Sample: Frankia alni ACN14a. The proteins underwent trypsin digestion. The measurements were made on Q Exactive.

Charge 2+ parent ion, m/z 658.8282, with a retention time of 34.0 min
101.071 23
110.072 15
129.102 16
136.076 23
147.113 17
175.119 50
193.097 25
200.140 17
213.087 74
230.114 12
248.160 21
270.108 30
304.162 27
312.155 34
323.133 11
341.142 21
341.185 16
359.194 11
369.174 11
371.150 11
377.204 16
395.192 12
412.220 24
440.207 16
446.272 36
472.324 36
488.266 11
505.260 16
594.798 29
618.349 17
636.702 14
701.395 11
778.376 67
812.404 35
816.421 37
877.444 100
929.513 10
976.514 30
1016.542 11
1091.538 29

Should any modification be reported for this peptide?
Yes: carbamidomethylation on C7.

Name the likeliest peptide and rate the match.
AGPDVVC[Carbamidomethyl]LQETK
Assignment confidence: secure

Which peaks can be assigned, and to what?
m/z 101.07: a2
m/z 129.10: y1-H2O
m/z 147.11: y1
m/z 213.09: int(PD)
m/z 248.16: y2
m/z 270.11: int(GPD)
m/z 312.16: int(PDV)
m/z 323.13: b4-H2O
m/z 341.14: b4
m/z 359.19: y3-H2O
m/z 369.17: int(GPDV)
m/z 377.20: y3
m/z 412.22: a5
m/z 440.21: b5
m/z 505.26: y4
m/z 594.80: y10++
m/z 618.35: y5
m/z 778.38: y6
m/z 812.40: b8
m/z 877.44: y7
m/z 976.51: y8
m/z 1091.54: y9

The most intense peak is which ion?
m/z 877.444 is due to y7, that is, the last 7 residues (VCLQETK), charge 1+.

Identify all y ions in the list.
y1, y2, y3, y4, y5, y6, y7, y8, y9 and y10.

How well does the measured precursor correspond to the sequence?
The calculated value is m/z 658.8294, and the resulting error is -1.8 ppm.

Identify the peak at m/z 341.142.
m/z 341.142 is labelled b4, which refers to the first 4 residues (AGPD), charge 1+.